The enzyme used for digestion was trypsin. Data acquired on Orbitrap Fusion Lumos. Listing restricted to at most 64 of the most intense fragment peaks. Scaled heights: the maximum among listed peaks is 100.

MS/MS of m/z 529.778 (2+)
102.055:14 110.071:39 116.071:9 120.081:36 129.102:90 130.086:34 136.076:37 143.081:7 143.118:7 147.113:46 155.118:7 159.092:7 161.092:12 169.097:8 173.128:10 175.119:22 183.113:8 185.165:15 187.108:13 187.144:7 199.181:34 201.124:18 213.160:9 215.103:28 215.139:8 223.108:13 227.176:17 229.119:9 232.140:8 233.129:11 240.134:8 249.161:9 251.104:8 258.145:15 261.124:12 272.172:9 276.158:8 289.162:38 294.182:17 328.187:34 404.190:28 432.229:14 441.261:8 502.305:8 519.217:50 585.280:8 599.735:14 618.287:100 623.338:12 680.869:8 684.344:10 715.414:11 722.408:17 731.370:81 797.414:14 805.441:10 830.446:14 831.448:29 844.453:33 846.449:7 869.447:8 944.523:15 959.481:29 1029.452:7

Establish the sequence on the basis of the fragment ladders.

The precursor is at m/z 529.778, its charge is 2+, and its neutral mass is 1057.541 Da.

The y series goes from the C-terminus, and its starting value is water plus a proton (19.018):
y1 175.119: +156.101 = R
y2 232.140: +57.021 = G
y3 289.162: +57.022 = G
y4 404.190: +115.028 = a gap consistent with D
y5 519.217: +115.027 = a gap consistent with D
y6 618.287: +99.070 = V
y7 731.370: +113.083 = L/I
y8 844.453: +113.083 = L/I
y9 959.481: +115.028 = D
How far from the last y ion to MH+? 99.07 = V

Start at 1.007 (a proton) and follow the b series from the N-terminus:
b2 215.103: +214.096 = possibly D + V
b3 328.187: +113.084 = L/I

These singly charged ions give only part of the sequence: VDLLV<115.027><115.028>GGR. L is written for L/I.

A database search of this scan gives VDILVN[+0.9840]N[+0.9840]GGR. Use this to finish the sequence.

115.027 Da is N[+0.9840], whose residues add up to 115.027.
115.028 Da is N[+0.9840], whose residues add up to 115.027.
Its calculated mass is 1057.540 Da, and the precursor gives 1057.541.

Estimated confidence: very strong
Matched peaks: 175.119: y1 +R, 232.140: y2 +G, 289.162: y3 +G, 404.190: y4 +N[+0.9840], 519.217: y5 +N[+0.9840], 618.287: y6 +V, 731.370: y7 +L, 844.453: y8 +I, 959.481: y9 +D, 215.103: b2 +VD, 328.187: b3 +I, 187.108: a2